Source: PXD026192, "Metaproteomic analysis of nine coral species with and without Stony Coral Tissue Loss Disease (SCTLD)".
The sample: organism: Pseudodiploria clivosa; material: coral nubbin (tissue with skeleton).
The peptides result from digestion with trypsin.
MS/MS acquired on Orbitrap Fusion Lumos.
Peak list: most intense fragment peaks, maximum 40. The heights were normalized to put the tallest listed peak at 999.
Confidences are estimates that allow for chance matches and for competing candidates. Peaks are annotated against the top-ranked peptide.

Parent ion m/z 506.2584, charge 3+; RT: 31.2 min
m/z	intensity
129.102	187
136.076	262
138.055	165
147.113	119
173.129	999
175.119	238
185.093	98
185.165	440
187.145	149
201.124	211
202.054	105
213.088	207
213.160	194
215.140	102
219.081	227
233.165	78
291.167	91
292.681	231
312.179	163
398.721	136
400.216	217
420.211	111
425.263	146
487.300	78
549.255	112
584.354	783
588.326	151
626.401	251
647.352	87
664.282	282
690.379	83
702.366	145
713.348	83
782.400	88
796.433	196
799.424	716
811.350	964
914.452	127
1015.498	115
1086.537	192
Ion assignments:
799.424: y6
185.165: a2
136.076: immonium Y
175.119: y1
400.216: y6++
213.160: b2
1086.537: y9
312.179: y2
588.326: y4
425.263: y3
702.366: y5
914.452: y7
1015.498: y8
782.400: y6-NH3
What it could be:
  VLSMATN(deam)PNYLHR | 0.99
Elemental formula: C66H105N19O20S; Precursor mass error: +2.0 ppm; Intensity explained: 34%; Bond coverage: 10 of 12; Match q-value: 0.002